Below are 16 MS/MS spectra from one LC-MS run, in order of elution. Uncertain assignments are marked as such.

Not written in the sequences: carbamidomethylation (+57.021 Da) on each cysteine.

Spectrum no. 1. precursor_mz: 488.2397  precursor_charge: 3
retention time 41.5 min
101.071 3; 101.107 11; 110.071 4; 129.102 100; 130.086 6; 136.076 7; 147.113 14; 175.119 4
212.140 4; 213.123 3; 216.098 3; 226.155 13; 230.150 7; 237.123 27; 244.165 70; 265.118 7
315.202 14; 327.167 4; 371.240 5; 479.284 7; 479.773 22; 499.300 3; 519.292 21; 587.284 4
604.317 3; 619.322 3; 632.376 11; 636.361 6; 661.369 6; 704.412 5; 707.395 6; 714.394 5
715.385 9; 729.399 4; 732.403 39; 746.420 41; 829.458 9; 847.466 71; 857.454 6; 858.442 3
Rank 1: TYEYAQAHQPVR
Est. probability: 0.90
Fragment ions: y1 = 175.119, y3 = 371.240, y4 = 499.300, y5 = 636.361, y6 = 707.395, b2 = 265.118, a2 = 237.123, immonium Q = 101.071, immonium H = 110.071, immonium Y = 136.076
Probably co-isolated: KTNIGFAPK, 2+, precursor 488.29. Ions: y1 = 147.113, b2 = 230.150, y2 = 244.165, y3 = 315.202, y5 = 519.292, y6 = 632.376, b6 = 661.369, b7 = 732.403, y7 = 746.420, b8 = 829.458, y8 = 847.466

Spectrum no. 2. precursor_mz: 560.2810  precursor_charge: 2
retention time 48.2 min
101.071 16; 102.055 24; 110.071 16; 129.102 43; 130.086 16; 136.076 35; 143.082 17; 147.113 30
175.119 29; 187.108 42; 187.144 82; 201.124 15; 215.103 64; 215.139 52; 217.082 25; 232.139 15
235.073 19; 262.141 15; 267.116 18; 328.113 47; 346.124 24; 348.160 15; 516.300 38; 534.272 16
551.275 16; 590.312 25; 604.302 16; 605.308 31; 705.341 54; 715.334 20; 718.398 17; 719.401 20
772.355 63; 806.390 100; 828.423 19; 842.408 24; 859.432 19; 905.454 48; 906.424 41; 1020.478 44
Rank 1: VDVTDAAATEK
Est. probability: 0.99
Fragment ions: y1 = 147.113, y6 = 590.312, y7 = 705.341, y8 = 806.390, y9 = 905.454, y10 = 1020.478, b2 = 215.103, y1-H2O = 129.102, y1-NH3 = 130.086, a2 = 187.108, parent-H2O^2+ = 551.275, immonium E = 102.055

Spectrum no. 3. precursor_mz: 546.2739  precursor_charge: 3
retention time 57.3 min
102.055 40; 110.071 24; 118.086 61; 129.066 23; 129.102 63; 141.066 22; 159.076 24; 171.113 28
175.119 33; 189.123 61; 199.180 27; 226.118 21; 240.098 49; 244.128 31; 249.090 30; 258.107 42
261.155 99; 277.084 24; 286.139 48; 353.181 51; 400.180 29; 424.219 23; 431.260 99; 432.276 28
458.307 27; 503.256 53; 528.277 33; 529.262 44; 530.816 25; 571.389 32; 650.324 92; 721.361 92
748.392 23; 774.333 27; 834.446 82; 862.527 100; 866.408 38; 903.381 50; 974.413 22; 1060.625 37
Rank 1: M[Oxidation]EDGQPTPGHLVIAR
Est. probability: 0.90
Fragment ions: y1 = 175.119, y4 = 458.307, y5 = 571.389, y8 = 862.527, y10 = 1060.625, y10^2+ = 530.816, b2 = 277.084, a2 = 249.090, immonium E = 102.055, immonium H = 110.071

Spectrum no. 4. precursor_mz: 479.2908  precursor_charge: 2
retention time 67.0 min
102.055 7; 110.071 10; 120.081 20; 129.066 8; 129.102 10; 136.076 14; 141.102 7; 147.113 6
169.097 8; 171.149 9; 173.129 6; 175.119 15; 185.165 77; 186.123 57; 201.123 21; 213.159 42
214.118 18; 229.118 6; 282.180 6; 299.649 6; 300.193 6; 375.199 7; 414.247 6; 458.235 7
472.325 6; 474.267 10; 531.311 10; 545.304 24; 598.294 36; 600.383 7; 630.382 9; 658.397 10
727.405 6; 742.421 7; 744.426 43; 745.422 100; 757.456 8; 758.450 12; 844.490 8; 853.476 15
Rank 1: LVSLAVAER
Est. probability: 0.99
Fragment ions: y1 = 175.119, y3 = 375.199, y4 = 474.267, y5 = 545.304, y7 = 745.422, y8 = 844.490, b2 = 213.159, b3 = 300.193, y7-H2O = 727.405, b3-H2O = 282.180, a2 = 185.165, SL-CO internal = 173.129, SL internal = 201.123, immonium E = 102.055

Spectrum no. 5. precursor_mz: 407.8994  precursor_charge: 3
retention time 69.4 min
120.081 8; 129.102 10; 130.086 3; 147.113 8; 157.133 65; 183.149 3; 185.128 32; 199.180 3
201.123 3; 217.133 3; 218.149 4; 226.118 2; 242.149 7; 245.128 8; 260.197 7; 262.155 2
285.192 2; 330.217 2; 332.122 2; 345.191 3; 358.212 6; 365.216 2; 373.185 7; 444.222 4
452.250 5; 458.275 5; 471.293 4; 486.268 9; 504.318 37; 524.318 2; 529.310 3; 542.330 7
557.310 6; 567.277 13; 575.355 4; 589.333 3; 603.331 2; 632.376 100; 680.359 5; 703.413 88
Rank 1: GKLTAALDSFAK
Est. probability: 0.90
Fragment ions: y1 = 147.113, y2 = 218.149, y3 = 365.216, y4 = 452.250, y5 = 567.277, y6 = 680.359, b5 = 471.293, b6 = 542.330, y1-H2O = 129.102, y1-NH3 = 130.086, y2-NH3 = 201.123, b6-H2O = 524.318, immonium F = 120.081
Probably co-isolated: LAGAPFIK, 2+, precursor 408.75. Ions: b2 = 185.128, b3 = 242.149, y2 = 260.197, y4 = 504.318, b6 = 557.310, y5 = 575.355, y6 = 632.376, y7 = 703.413

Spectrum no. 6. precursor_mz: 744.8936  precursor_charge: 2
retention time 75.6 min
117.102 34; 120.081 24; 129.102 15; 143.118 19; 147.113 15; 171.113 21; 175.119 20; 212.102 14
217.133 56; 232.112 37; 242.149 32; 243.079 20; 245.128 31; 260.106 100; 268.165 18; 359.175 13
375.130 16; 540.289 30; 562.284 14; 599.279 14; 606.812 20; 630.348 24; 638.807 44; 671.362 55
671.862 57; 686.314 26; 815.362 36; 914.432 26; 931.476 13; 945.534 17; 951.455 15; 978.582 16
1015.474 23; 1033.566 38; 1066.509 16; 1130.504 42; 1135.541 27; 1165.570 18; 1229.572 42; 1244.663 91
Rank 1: FPPNPEIDYIKR
Est. probability: 0.90
Fragment ions: y1 = 175.119, y8 = 1033.566, y10 = 1244.663, y11^2+ = 671.362, b2 = 245.128, a2 = 217.133, immonium F = 120.081, y11^2+ isotope = 671.862
Probably co-isolated: VCVDTVESGFM[Oxidation]TK, 2+, precursor 744.84. Ions: y1 = 147.113, b2 = 260.106, b3 = 359.175, y6 = 686.314, y7 = 815.362, y8 = 914.432, y9 = 1015.474, y10 = 1130.504, y11 = 1229.572

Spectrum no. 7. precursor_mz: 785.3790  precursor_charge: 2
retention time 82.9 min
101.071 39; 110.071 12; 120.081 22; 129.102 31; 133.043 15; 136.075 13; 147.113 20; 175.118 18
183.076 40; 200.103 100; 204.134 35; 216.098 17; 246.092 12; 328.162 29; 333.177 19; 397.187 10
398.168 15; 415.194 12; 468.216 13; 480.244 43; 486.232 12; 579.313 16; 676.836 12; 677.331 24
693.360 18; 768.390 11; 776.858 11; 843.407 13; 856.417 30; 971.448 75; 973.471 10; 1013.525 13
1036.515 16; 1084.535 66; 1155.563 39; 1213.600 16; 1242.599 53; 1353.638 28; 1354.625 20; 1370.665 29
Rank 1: AQQSAIDYNVFEGK
Est. probability: 0.99
Fragment ions: y1 = 147.113, y2 = 204.134, y3 = 333.177, y4 = 480.244, y5 = 579.313, y6 = 693.360, y7 = 856.417, y8 = 971.448, y9 = 1084.535, y10 = 1155.563, y11 = 1242.599, y12 = 1370.665, b2 = 200.103, b3 = 328.162, b4 = 415.194, b5 = 486.232, y1-H2O = 129.102, y12-NH3 = 1353.638, y12-H2O^2+ = 676.836, b2-NH3 = 183.076, b4-H2O = 397.187, b4-NH3 = 398.168, b5-H2O = 468.216, parent-NH3^2+ = 776.858, QS internal = 216.098, immonium Q = 101.071, immonium F = 120.081, immonium Y = 136.075

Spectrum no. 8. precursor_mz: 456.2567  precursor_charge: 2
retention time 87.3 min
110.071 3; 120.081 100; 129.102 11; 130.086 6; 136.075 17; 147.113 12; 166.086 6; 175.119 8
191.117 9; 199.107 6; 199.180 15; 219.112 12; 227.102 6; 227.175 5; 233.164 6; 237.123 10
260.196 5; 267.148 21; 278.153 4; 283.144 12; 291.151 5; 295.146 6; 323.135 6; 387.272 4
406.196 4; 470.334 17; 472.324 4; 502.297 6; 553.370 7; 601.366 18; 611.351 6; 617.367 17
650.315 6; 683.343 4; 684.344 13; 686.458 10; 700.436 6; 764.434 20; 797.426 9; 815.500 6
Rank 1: FFM[Oxidation]PILK
Est. probability: 0.98
Fragment ions: y1 = 147.113, y2 = 260.196, y4 = 470.334, y5 = 617.367, y6 = 764.434, b2 = 295.146, y1-H2O = 129.102, y1-NH3 = 130.086, y5-CH4SO = 553.370, y6-CH4SO = 700.436, a2 = 267.148, IL-CO internal = 199.180, IL internal = 227.175, immonium F = 120.081

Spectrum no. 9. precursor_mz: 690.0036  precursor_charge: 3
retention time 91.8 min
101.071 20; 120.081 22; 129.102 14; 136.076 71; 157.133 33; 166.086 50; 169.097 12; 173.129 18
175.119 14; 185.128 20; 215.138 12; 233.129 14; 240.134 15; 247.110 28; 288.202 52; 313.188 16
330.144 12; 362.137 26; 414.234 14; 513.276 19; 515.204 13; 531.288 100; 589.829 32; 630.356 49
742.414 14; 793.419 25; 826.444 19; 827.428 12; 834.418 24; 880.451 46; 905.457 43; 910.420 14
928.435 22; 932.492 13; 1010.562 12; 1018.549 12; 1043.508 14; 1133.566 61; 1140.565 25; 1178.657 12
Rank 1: AIQTPNSDTPYSYVGADLR
Est. probability: 0.99
Fragment ions: y1 = 175.119, y2 = 288.202, y5 = 531.288, y6 = 630.356, y7 = 793.419, y8 = 880.451, y9 = 1043.508, y10 = 1140.565, b2 = 185.128, b3 = 313.188, b4 = 414.234, b9 = 928.435, y5-H2O = 513.276, b9-H2O = 910.420, a2 = 157.133, immonium Q = 101.071, immonium Y = 136.076
Probably co-isolated: VM[Oxidation]DLADLDSLSGK, 2+, precursor 690.34. Ions: b2 = 247.110, b3 = 362.137, y8 = 834.418, y9 = 905.457, y11 = 1133.566

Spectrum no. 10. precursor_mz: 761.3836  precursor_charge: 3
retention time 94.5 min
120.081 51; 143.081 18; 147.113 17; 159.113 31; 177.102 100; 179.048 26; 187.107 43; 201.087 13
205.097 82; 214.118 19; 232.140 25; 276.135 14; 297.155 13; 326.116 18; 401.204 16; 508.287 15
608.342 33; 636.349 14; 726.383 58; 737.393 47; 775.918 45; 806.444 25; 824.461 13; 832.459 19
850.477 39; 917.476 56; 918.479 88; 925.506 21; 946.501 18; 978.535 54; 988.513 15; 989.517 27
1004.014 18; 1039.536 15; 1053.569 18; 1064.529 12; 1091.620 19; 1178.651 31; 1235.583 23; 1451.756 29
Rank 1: GFADGGNLVGNNLQTHLNALEK
Est. probability: 0.90
Fragment ions: y1 = 147.113, y7 = 824.461, y8 = 925.506, y9 = 1053.569, y13 = 1451.756, y13^2+ = 726.383, y14^2+ = 775.918, y15^2+ = 832.459, y18^2+ = 946.501, y20^2+ = 1039.536, b2 = 205.097, b3 = 276.135, y7-H2O = 806.444, a2 = 177.102, immonium F = 120.081
Probably co-isolated: AAAESLQLTQYLGR, 2+, precursor 760.91. Ions: b2 = 143.081, b3 = 214.118, y2 = 232.140, y4 = 508.287, y5 = 636.349, y6 = 737.393, y7 = 850.477, y8 = 978.535, y9 = 1091.620, y10 = 1178.651

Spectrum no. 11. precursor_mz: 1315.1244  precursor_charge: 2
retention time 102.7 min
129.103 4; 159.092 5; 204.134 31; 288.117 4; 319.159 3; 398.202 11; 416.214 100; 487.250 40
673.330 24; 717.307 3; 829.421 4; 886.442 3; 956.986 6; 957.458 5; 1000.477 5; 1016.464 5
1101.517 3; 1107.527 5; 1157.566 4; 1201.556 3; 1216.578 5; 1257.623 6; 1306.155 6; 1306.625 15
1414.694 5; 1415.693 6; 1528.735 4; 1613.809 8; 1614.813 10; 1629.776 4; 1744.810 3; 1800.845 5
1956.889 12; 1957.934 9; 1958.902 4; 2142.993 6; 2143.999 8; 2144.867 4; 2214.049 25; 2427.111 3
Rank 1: DLSTGQDLADRIENTGGGGVWAPDGK
Est. probability: 0.99
Fragment ions: y2 = 204.134, y3 = 319.159, y4 = 416.214, y5 = 487.250, y6 = 673.330, y8 = 829.421, y9 = 886.442, y11 = 1000.477, y12 = 1101.517, y16 = 1613.809, y19^2+ = 956.986, y23^2+ = 1157.566, y25^2+ = 1257.623, b7 = 717.307, b10 = 1016.464, b13 = 1414.694, b14 = 1528.735, b15 = 1629.776, b18 = 1800.845, b20 = 1956.889, b21 = 2142.993, b22 = 2214.049, b22^2+ = 1107.527, y1-H2O = 129.103, y4-H2O = 398.202, parent-NH3^2+ = 1306.625, immonium W = 159.092, b13 isotope = 1415.693, y16 isotope = 1614.813, b21 isotope = 2143.999

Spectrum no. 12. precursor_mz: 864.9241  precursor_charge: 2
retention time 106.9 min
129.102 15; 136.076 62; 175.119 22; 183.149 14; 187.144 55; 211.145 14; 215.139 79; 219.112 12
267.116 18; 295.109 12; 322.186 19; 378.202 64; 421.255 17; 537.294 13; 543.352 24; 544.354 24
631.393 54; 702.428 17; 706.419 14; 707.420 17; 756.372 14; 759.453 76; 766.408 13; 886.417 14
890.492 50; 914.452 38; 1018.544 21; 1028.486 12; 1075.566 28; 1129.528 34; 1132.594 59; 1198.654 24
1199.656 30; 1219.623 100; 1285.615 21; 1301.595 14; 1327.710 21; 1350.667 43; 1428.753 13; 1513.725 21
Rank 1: ALAGMGVTAAMLSAEAGHA
Est. probability: 0.60
Runners-up: something unlisted, 0.40
Fragment ions: y9 = 886.417, y11 = 1028.486, y12 = 1129.528, y14 = 1285.615

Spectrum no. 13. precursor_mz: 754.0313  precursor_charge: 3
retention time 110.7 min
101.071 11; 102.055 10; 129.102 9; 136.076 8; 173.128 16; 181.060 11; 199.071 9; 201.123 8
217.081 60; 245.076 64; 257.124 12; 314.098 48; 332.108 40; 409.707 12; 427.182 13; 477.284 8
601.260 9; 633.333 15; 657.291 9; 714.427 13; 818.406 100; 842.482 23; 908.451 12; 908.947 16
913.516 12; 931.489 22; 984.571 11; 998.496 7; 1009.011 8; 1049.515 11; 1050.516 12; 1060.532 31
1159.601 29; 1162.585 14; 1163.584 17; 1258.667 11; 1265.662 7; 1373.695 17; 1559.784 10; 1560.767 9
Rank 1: DESLGAQWDVVEIPEDMKAK
Est. probability: 0.99
Fragment ions: y4 = 477.284, y7 = 818.406, y7^2+ = 409.707, y8 = 931.489, y9 = 1060.532, y10 = 1159.601, y11 = 1258.667, y12 = 1373.695, y13 = 1559.784, y16^2+ = 908.451, b2 = 245.076, b3 = 332.108, y1-H2O = 129.102, y2-NH3 = 201.123, b3-H2O = 314.098, b4-H2O = 427.182, a2 = 217.081, GAQ internal = 257.124, PEDMK internal = 601.260, immonium Q = 101.071, immonium E = 102.055, y16^2+ isotope = 908.947

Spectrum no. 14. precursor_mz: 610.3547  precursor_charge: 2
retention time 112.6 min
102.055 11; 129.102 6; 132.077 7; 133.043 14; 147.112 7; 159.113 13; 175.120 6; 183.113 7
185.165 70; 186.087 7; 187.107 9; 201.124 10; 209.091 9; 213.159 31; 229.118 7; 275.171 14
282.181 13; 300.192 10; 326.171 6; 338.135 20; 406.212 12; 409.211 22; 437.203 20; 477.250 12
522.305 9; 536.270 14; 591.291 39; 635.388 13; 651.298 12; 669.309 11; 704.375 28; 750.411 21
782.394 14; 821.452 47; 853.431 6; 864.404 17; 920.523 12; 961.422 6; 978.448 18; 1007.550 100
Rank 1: LVSVADLIAYR
Est. probability: 0.99
Fragment ions: y1 = 175.120, y4 = 522.305, y5 = 635.388, y6 = 750.411, y7 = 821.452, y8 = 920.523, y9 = 1007.550, b2 = 213.159, b3 = 300.192, b3-H2O = 282.181, a2 = 185.165, VS-CO internal = 159.113, VS internal = 187.107, DL-CO internal = 201.124, DL internal = 229.118
Probably co-isolated: EPEVVDLANCLNAMGAK, 3+, precursor 610.96. Ions: y1 = 147.112, y3 = 275.171, y4 = 406.212, y5 = 477.250, y6 = 591.291, b6 = 669.309, y7 = 704.375, b7 = 782.394, b8 = 853.431, y8 = 864.404, y9 = 978.448

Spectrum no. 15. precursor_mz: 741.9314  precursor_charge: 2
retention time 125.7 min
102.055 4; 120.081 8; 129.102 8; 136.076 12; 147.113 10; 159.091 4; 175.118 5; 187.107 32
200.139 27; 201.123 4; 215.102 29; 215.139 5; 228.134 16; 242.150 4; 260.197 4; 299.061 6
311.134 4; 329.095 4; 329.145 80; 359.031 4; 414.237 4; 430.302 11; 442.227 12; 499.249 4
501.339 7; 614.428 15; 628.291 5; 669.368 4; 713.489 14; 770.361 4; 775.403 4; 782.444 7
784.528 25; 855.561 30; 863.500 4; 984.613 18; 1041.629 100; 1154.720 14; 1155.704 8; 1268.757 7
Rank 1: DVNLGEAAVLAGLLK
Est. probability: 0.99
Fragment ions: y1 = 147.113, y2 = 260.197, y4 = 430.302, y5 = 501.339, y6 = 614.428, y7 = 713.489, y8 = 784.528, y9 = 855.561, y10 = 984.613, y11 = 1041.629, y12 = 1154.720, y13 = 1268.757, b2 = 215.102, b3 = 329.145, b4 = 442.227, b5 = 499.249, b6 = 628.291, b8 = 770.361, y1-H2O = 129.102, b3-H2O = 311.134, a2 = 187.107, a4 = 414.237, NL-CO internal = 200.139, NL internal = 228.134, AAV internal = 242.150, immonium E = 102.055

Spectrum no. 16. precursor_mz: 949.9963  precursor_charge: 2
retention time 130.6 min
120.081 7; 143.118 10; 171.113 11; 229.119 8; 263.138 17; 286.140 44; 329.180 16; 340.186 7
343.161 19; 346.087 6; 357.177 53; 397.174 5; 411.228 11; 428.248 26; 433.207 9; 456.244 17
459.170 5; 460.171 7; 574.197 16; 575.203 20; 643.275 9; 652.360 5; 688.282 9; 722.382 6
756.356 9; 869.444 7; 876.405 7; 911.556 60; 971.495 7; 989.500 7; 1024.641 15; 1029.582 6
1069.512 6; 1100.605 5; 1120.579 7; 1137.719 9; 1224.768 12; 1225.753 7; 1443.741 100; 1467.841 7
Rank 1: GLDAVPDMAEVLIEAVEK
Est. probability: 0.90
Fragment ions: y9 = 1029.582, y13 = 1443.741, b2 = 171.113, b3 = 286.140, b4 = 357.177, b5 = 456.244, y4-H2O = 428.248, a2 = 143.118, a4 = 329.180, LD internal = 229.119, PDMAEV internal = 643.275
Probably co-isolated: FGLDGGESLIPALEQILK, 2+, precursor 950.53. Ions: b4 = 433.207, b9 = 876.405, y8 = 911.556, b10 = 989.500, y9 = 1024.641, y10 = 1137.719, y14 = 1467.841

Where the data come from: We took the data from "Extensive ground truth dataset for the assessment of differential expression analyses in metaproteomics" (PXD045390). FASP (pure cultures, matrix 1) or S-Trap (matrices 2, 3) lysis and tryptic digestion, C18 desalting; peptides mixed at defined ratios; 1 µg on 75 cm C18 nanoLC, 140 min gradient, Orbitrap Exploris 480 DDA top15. Cleavage enzyme: trypsin. Instrument and fragmentation method: Orbitrap Exploris 480, HCD.